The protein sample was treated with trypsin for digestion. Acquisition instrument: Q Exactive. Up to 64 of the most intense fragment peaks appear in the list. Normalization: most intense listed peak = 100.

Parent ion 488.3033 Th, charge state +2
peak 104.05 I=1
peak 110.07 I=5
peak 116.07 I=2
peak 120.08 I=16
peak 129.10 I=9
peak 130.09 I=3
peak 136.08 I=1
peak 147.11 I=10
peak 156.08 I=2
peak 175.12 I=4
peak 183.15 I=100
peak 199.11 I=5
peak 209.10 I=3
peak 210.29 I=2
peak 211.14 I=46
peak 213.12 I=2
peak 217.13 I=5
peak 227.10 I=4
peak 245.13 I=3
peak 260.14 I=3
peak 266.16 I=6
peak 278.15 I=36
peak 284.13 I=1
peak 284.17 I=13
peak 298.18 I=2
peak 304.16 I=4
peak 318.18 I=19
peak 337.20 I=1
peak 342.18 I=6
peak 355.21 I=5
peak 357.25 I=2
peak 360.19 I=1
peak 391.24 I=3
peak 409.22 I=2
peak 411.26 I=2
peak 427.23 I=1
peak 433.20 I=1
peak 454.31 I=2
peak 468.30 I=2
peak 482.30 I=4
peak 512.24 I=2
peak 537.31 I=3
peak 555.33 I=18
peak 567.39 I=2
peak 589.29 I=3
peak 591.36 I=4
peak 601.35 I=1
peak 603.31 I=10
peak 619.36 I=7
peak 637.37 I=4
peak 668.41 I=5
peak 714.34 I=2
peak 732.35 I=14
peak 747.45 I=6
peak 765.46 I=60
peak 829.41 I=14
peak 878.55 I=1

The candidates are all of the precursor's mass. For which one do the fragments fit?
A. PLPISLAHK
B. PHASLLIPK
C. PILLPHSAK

Result: A, PLPISLAHK.

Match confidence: 99%
Fragment ions: 110.07 (imm(H)), 129.10 (y1-H2O), 130.09 (y1-NH3), 147.11 (y1), 183.15 (a2), 209.10 (int AH), 211.14 (b2), 266.16 (y2-H2O), 284.17 (y2), 298.18 (int PIS), 337.20 (y3-H2O), 355.21 (y3), 409.22 (int SLAH), 411.26 (int LPIS), 468.30 (y4), 482.30 (int PISLA), 537.31 (y5-H2O), 555.33 (y5), 619.36 (int PISLAH), 668.41 (y6), 747.45 (y7-H2O), 765.46 (y7), 878.55 (y8)